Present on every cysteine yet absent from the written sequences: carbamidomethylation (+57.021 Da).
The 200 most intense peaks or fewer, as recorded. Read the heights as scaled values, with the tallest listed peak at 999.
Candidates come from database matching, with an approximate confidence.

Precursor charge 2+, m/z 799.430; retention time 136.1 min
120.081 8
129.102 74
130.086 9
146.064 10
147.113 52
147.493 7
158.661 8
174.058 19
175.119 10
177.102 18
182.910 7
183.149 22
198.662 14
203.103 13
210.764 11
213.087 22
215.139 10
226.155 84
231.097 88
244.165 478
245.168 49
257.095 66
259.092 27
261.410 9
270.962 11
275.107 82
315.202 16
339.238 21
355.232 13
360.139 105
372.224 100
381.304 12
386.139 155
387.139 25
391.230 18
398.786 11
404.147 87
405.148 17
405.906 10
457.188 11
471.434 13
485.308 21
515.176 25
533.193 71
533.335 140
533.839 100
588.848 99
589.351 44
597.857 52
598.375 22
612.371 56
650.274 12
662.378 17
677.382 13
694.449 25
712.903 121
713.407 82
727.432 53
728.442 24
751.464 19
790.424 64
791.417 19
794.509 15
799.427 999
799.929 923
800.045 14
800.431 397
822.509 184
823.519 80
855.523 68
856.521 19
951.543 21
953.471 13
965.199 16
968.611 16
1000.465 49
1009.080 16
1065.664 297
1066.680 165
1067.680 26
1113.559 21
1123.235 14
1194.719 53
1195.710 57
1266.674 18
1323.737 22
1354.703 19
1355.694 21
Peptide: (ac)-MTEEPIKEILGAPK
Confidence: near certain, 99%
Elemental formula: C71H120N16O23S
Calculated mass: 1596.8433 Da
Share of listed intensity explained: 84%
Order not shown by the fragments: none
Peak identities: 147.113 is y1, 244.165 is y2, 315.202 is y3, 372.224 is y4, 485.308 is y5, 727.432 is y7, 855.523 is y8, 968.611 is y9, 1065.664 is y10, 533.335 is y10^2, 1194.719 is y11, 597.857 is y11^2, 662.378 is y12^2, 712.903 is y13^2, 174.058 is b1, 275.107 is b2, 404.147 is b3, 533.193 is b4, 1000.465 is b8, 1113.559 is b9, 129.102 is y1-H2O, 130.086 is y1-NH3, 226.155 is y2-H2O, 588.848 is y11-H2O^2, 257.095 is b2-H2O, 386.139 is b3-H2O, 515.176 is b4-H2O, 146.064 is a1, 790.424 is parent-H2O^2, 799.427 is parent^2, 203.103 is internal-TE-CO, 213.087 is internal-TE-H2O, 231.097 is internal-TE, 259.092 is internal-EE, 339.238 is internal-PIK, 355.232 is internal-ILGA, 360.139 is internal-TEE, 694.449 is internal-PIKEIL, 245.168 is y2+i, 387.139 is b3-H2O+i, 405.148 is b3+i, 533.839 is y10^2+i, 589.351 is y11-H2O^2+i, 713.407 is y13^2+i, 728.442 is y7+i, 799.929 is parent^2+i, 800.431 is parent^2+2i, 856.521 is y8+i

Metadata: Species: Homo sapiens. Experimental condition: strain: OVCAR3; material: exosomes from cell culture; health: epithelial ovarian cancer; method: Q Exactive LC-MS/MS. enzyme=trypsin. Precursor fragmentation: HCD.